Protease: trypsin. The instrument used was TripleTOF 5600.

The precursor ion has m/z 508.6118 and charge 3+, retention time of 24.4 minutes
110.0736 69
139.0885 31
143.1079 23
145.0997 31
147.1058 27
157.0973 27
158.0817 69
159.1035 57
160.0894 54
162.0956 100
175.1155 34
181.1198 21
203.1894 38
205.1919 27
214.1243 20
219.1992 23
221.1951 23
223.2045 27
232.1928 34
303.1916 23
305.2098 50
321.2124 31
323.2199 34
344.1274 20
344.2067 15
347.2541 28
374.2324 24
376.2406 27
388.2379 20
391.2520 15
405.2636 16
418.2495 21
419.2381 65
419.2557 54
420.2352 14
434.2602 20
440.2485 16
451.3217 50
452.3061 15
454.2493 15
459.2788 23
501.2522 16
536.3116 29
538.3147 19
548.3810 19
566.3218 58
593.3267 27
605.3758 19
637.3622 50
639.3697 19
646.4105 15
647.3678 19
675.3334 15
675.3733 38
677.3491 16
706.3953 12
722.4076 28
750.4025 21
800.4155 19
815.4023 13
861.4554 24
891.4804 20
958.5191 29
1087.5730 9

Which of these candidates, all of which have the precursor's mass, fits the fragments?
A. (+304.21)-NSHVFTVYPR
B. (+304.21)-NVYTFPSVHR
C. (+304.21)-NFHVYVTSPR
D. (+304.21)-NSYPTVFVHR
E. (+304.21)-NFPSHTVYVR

Candidate E.

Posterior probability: 99%
Assigned peaks: 110.0736 is imm H, 175.1155 is y1, 305.2098 is whole tag, 391.2520 is a1, 419.2381 is y3-H2O, 419.2557 is b1, 536.3116 is y4, 566.3218 is b2, 637.3622 is y5, 675.3733 is b9^2, 722.4076 is a4, 750.4025 is b4, 861.4554 is y7, 958.5191 is y8, 1087.5730 is b7